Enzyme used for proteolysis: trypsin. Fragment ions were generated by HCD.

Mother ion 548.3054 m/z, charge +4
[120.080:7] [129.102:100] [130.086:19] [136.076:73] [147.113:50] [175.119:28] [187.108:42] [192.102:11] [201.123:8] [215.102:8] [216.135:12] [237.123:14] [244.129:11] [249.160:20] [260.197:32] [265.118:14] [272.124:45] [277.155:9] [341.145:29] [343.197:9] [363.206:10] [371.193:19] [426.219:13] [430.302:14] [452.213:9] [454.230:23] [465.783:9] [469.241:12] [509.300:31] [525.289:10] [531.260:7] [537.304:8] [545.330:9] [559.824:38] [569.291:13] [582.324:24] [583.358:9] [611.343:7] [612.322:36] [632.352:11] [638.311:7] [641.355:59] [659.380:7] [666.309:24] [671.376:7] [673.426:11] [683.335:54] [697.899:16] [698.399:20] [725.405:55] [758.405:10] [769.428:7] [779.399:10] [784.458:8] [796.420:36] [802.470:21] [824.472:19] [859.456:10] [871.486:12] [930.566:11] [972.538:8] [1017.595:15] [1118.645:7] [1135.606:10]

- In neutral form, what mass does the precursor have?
  2189.192 Da, which is the difference m/z − 1.00728 multiplied by 4.

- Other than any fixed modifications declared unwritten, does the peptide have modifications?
  No reportable modification.

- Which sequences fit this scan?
  DVKPENLLYTSKEKDAVLK
Est. probability: 99%
Other candidates: none found

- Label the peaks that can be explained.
  y1 at 147.113, y2 at 260.197, y4 at 430.302, y5 at 545.330, y6 at 673.426, y7 at 802.470, y8 at 930.566, y8²⁺ at 465.783, y9 at 1017.595, y9²⁺ at 509.300, y10 at 1118.645, y10²⁺ at 559.824, y11²⁺ at 641.355, y12²⁺ at 697.899, y17³⁺ at 659.380, b2 at 215.102, b3 at 343.197, b5 at 569.291, b6 at 683.335, b7 at 796.420, y1-H2O at 129.102, y1-NH3 at 130.086, y7-H2O at 784.458, y11-H2O²⁺ at 632.352, b6-NH3 at 666.309, b7-NH3 at 779.399, a2 at 187.108, internal SK at 216.135, internal YT-CO at 237.123, internal KD at 244.129, internal LY-CO at 249.160, internal YT at 265.118, internal LY at 277.155, internal PEN at 341.145, internal PENL at 454.230, internal KPEN at 469.241, immonium Y at 136.076, y12²⁺ M+1 at 698.399